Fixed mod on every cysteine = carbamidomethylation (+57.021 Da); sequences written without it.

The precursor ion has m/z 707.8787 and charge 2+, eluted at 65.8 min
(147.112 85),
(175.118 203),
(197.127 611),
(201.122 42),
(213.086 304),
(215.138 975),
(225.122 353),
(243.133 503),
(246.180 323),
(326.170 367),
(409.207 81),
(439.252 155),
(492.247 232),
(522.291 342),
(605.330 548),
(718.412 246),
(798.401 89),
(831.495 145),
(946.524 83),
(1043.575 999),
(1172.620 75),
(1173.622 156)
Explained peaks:
* 147.112 = y(1)+ +K
* 246.180 = y(2)+ +V
* 492.247 = y(4)+ +MD
* 605.330 = y(5)+ +I
* 718.412 = y(6)+ +I
* 831.495 = y(7)+ +L
* 946.524 = y(8)+ +D
* 1043.575 = y(9)+ +P
* 522.291 = y(9)++
* 1172.620 = y(10)+ +E
* 243.133 = b(2)+ +EL
* 225.122 = b(2)-H2O+
* 215.138 = a(2)+
* 213.086 = internal-PD
* 326.170 = internal-PDL
* 439.252 = internal-PDLI
Likeliest peptide: ELEPDLIIMDVK - almost certain, 99%
Modifications: none; Monoisotopic mass: 1413.7425 Da; Mass error: +0.2 ppm; Backbone bonds with an ion: 9 of 11; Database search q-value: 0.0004; Residues the ladder does not order: E1-L2, M9-D10

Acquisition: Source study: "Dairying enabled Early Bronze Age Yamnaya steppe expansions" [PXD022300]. The digestion used trypsin. Measurements were performed with Q Exactive HF as the instrument.